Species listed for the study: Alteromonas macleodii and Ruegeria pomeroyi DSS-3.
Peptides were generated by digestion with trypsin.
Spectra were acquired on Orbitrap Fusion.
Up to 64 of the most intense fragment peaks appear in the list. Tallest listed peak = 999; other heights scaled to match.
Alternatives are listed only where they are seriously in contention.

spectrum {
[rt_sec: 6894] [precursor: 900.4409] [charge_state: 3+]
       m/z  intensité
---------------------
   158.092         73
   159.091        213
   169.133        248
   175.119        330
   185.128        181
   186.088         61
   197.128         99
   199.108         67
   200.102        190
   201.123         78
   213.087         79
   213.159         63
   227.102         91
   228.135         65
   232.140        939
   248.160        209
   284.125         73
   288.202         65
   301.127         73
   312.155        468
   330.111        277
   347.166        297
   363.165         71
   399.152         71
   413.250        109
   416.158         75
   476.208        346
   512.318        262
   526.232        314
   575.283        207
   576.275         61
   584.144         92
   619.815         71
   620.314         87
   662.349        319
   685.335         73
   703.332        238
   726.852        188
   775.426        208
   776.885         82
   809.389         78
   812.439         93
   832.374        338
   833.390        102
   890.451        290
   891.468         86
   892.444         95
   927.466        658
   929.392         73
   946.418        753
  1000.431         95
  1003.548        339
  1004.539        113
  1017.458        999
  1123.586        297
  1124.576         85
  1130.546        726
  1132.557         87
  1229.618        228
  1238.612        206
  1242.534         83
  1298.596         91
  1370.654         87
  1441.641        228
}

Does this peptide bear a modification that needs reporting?
The answer is no.

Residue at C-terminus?
Arginine (R)

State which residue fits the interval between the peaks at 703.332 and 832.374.
The spacing comes out at 129.042. That corresponds to glutamate (E), residue mass 129.043.

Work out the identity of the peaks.
175.12 -> y1 +R, 232.14 -> y2 +G, 347.17 -> y3 +D, 476.21 -> y4 +E, 575.28 -> y5 +V, 703.33 -> y6 +Q, 832.37 -> y7 +E, 946.42 -> y8 +N, 1017.46 -> y9 +A, 1130.55 -> y10 +L, 1229.62 -> y11 +V, 413.25 -> b4, 512.32 -> b5 +V, 812.44 -> b7 +NW, 927.47 -> b8 +D, 1123.59 -> b10 +PV, 1238.61 -> b11 +D, 619.82 -> b11^2+, 685.34 -> b12^2+ +M, 158.09 -> y1-17, 929.39 -> y8-17, 1000.43 -> y9-17, 726.85 -> b13-18^2+, 169.13 -> internal-PV-28, 185.13 -> internal-LA, 186.09 -> internal-NA, 197.13 -> internal-PV, 201.12 -> internal-TV, 213.09 -> internal-DP, 213.16 -> internal-VL, 228.14 -> internal-QV, 301.13 -> internal-NW, 312.16 -> internal-DPV, 416.16 -> internal-NWD, 159.09 -> immonium W, 620.31 -> b11^2+ iso1

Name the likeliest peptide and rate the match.
KNAVVNWDPVDMTVLANEQVEDGR (99%)

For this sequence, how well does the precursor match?
Against the calculated m/z of 900.4413, the error is -0.4 ppm.

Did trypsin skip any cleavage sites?
It contains 1, located after K1.

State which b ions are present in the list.
b4, b5, b7, b8, b10, b11 and b12.